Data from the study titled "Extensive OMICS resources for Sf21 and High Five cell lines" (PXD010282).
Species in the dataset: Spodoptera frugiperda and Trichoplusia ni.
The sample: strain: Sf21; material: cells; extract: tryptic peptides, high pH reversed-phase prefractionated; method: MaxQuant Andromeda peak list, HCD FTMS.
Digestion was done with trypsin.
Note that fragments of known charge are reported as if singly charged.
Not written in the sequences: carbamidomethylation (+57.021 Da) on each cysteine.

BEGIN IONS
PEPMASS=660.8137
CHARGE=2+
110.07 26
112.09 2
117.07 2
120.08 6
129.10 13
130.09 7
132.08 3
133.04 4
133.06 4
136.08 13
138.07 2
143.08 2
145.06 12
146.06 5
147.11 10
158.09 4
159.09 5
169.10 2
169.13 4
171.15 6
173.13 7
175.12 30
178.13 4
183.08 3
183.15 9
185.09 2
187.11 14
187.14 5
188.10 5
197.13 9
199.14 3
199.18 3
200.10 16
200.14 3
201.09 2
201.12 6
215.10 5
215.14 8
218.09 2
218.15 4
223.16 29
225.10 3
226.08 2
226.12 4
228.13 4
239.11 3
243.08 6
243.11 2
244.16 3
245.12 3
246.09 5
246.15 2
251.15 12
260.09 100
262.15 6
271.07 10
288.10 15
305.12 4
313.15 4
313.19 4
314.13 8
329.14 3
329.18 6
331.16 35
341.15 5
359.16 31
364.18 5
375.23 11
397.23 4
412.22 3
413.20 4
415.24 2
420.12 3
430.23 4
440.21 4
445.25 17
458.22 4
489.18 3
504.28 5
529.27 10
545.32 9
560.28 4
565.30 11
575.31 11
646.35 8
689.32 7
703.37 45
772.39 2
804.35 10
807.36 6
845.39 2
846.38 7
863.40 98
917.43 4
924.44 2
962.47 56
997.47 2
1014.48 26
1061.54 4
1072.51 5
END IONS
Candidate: SGDVVCGAAELSR
ID confidence: very high
Mods: only the fixed ones
Chemical formula: C52H89N17O21S
Monoisotopic mass: 1319.6140 Da
Mass error: -0.8 ppm
Bonds covered: 11 of 12
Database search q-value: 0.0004
Precursor neutral mass: 1319.613 Da
What each peak is: 112.09 (imm(R-NH3)), 117.07 (a2+), 133.04 (imm(C(cam))), 143.08 (internal AA), 145.06 (b2+), 158.09 (y1-NH3+), 171.15 (internal VV-CO), 173.13 (internal LS-CO), 175.12 (y1+), 183.08 (internal AE-H2O), 187.11 (internal DV-CO), 199.14 (internal VV), 200.10 (internal GAA), 201.09 (internal AE), 201.12 (internal LS), 215.10 (internal DV), 245.12 (y2-NH3+), 260.09 (b3+), 262.15 (y2+), 331.16 (a4+), 341.15 (b4-H2O+), 359.16 (b4+), 375.23 (y3+), 430.23 (a5+), 440.21 (b5-H2O+), 458.22 (b5+), 504.28 (y4+), 575.31 (y5+), 646.35 (y6+), 703.37 (y7+), 845.39 (y8-H2O+), 846.38 (y8-NH3+), 863.40 (y8+), 962.47 (y9+), 1061.54 (y10+)